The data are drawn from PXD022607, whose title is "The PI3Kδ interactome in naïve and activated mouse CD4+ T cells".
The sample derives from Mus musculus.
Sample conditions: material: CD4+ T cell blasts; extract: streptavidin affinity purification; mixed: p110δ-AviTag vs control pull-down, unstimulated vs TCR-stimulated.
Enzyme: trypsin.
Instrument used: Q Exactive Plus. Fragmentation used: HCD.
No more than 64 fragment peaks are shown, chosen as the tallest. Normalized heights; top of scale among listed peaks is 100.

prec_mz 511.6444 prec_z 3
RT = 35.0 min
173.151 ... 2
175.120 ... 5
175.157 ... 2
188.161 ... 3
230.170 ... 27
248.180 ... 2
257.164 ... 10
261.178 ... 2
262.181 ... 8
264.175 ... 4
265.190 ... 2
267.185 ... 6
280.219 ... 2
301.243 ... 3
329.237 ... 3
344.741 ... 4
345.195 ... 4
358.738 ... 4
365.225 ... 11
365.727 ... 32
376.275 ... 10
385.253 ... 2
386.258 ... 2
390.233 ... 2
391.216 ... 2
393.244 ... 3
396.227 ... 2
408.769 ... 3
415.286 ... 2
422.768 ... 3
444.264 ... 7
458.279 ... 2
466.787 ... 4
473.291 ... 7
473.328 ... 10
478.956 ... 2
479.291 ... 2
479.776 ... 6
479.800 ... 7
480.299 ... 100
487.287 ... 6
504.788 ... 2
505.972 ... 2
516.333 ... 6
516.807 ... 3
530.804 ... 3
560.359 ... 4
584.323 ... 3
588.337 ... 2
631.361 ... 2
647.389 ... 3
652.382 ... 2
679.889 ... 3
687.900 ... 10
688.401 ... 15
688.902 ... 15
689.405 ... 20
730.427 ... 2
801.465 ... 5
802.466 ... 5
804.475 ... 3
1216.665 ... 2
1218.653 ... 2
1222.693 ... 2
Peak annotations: y1 +K(+229.16) (376.275) | y2 +P (473.328) | y3 +S (560.359) | y4 +E (689.405) | b2 2+ +(+229.16)-K(+229.16)E (358.738) | b3 2+ +Q (422.768) | b4 2+ +E (487.287) | b5 2+ +S (530.804) | p-NH3 3+ (505.972) | whole tag (230.170)
Matches:
1) (+229.16)-K(+229.16)EQESPK(+229.16) (prob. 0.90)
Modifications: a TMT 6/10/11-plex tag on the N-terminus, a TMT 6/10/11-plex tag on K1 and a TMT 6/10/11-plex tag on K7
Molecular formula: C59[13C]12H120N13[15N]3O20
Calculated monoisotopic mass: 1531.9178 Da
Cleavages seen: 5 of 6
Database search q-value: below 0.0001
From protein: Phosphatidylinositol 3,4,5-trisphosphate 5-phosphatase 1 (Inpp5d, Q9ES52)
Residues: 1034-1040
Residues whose order the peaks leave open: K1-E2